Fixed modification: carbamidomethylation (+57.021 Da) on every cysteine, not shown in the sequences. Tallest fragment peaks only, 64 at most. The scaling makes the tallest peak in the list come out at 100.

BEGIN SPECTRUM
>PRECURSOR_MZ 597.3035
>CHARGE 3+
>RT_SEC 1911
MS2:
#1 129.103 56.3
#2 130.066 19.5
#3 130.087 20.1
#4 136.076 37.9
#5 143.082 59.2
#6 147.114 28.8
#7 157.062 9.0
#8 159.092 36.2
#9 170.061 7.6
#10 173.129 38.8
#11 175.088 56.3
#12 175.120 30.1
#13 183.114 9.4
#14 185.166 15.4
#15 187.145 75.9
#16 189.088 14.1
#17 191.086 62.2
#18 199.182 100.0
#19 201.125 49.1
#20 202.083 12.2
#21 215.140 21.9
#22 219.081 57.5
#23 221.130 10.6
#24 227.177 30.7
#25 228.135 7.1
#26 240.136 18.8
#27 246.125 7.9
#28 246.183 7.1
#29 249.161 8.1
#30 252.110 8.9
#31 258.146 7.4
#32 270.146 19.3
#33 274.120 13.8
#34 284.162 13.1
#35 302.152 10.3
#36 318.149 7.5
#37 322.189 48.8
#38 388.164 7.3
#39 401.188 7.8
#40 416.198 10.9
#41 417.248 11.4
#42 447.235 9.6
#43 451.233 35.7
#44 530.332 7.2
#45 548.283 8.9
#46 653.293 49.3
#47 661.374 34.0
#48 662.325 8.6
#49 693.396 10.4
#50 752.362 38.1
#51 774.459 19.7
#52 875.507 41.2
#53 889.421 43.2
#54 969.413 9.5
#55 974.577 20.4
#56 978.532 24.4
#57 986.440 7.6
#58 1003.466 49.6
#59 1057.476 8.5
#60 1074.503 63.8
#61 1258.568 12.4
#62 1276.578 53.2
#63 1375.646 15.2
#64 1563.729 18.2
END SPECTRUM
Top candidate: ILSTVW[Oxidation]ANHVSDEFR (high)
Modified residues: oxidation on W6; Precursor error: +5.1 ppm; Matched intensity: 39%; Bonds covered: 11 of 14; From protein: 60S ribosomal protein L3 (PF3D7_1027800, Q8IJC6); Protein's organism: Plasmodium falciparum
Peak identities:
159.092	imm. W
175.120	y1
199.182	a2
227.177	b2
322.189	y2
388.164	internal W[Oxidation]AN
451.233	y3
653.293	y5
752.362	y6
889.421	y7
986.440	y8-NH3
1003.466	y8
1057.476	y9-NH3
1074.503	y9
1258.568	y10-H2O
1276.578	y10
1375.646	y11
1563.729	y13

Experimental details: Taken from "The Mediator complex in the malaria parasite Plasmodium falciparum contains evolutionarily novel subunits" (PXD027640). The sample material stems from Plasmodium falciparum 3D7. The sample: strain: 3D7; genotype: PfMed31 HA-tagged; treatment: bait: PfMed31-HA. Enzyme used for proteolysis: trypsin. Tandem mass spectra were obtained on Q Exactive.